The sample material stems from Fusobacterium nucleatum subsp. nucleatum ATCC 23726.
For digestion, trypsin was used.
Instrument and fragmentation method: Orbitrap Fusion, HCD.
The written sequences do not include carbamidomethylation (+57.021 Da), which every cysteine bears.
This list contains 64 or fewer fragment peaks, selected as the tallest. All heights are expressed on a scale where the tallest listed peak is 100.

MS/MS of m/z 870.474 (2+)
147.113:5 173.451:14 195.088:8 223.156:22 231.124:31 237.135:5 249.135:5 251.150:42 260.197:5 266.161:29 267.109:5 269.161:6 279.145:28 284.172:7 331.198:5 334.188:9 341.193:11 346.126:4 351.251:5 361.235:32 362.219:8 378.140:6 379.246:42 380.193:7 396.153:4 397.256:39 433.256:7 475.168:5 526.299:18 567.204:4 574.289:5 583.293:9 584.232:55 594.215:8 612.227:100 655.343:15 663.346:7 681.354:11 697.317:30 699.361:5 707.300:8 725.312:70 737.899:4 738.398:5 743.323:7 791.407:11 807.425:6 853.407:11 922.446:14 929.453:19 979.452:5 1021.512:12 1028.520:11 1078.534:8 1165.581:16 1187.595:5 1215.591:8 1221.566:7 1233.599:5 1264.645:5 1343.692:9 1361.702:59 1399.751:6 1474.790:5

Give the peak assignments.
1361.702: y12+; 379.246: b3+; 361.235: b3-H2O+; 266.161: b2+; 929.453: y8+; 1165.581: y10+; 1028.520: y9+; 341.193: y3+; 681.354: y12++; 334.188: int PVH; 1343.692: y12-H2O+; 583.293: y10++; 362.219: b3-NH3+; 284.172: y2+; 433.256: int PVHV; 663.346: int PVHVTE; 1399.751: b12+; 1264.645: y11+; 351.251: a3+; 249.135: b2-NH3+; 699.361: y6+; 147.113: y1+; 738.398: y13++ iso1; 574.289: y10-H2O++; 1474.790: y13+; 737.899: y13++

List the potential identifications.
1) KHIPVHVTEQMVGHK (99%)